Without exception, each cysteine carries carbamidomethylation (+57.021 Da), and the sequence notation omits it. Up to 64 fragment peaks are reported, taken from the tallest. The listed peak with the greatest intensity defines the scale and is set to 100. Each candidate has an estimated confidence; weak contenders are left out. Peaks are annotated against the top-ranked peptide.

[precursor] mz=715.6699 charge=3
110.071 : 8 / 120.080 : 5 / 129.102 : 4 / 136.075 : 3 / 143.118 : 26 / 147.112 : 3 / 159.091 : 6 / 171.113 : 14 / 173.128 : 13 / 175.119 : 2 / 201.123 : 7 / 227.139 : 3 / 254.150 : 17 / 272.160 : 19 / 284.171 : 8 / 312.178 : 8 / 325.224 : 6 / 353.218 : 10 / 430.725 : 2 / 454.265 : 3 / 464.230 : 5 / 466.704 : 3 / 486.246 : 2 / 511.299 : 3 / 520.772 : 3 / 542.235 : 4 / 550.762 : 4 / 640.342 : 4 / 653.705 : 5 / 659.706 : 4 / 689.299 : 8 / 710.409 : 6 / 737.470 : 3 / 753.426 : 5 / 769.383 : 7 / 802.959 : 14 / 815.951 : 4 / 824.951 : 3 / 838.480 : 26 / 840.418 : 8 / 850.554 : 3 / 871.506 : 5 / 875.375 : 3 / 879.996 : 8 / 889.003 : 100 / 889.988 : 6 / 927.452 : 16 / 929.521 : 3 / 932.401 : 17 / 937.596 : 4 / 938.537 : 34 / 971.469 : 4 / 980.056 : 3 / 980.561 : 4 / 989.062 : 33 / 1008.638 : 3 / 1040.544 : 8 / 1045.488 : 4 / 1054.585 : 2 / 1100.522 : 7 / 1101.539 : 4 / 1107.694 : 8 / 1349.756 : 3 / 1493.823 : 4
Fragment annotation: 175.119 [y1 +R]; 312.178 [y2 +H]; 542.235 [y4 +DD]; 689.299 [y5 +F]; 875.375 [y6 +W]; 932.401 [y7 +G]; 466.704 [y7²⁺]; 1045.488 [y8 +I]; 171.113 [b2 +LG]; 971.469 [b9]; 486.246 [b9²⁺]; 1100.522 [b10 +E]; 550.762 [b10²⁺]; 143.118 [a2]; 110.071 [Imm-H]; 120.080 [Imm-F]; 159.091 [Imm-W]
ID: LGFHAM[Oxidation]LGQEIGWFDDHR, probability 99%
Modified residues: oxidation on M6; Formula: C97H137N27O27S; Calculated monoisotopic mass: 2143.9898 Da; Error: -0.9 ppm; Share of listed intensity explained: 22%; Bonds covered: 9 of 17; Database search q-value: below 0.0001; Observed mass: 2143.988 Da
Apparently also in the isolation window: GLTVTAVRPLVLSAEENLHK [z=3] - 147.112 [y1]; 272.160 [b3]; 284.171 [y2]; 511.299 [y4]; 640.342 [y5]; 769.383 [y6]; 840.418 [y7]; 927.452 [y8]; 1107.694 [b11]

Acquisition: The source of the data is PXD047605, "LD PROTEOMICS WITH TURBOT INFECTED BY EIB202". Source species: Scophthalmus maximus. Conditions of this sample: material: liver lipid droplets; time: 48 hours post-injection; treatment: PBS injection (control). For digestion, trypsin was used. The peptide ions were fragmented by HCD; the mass spectrometer was Q Exactive HF.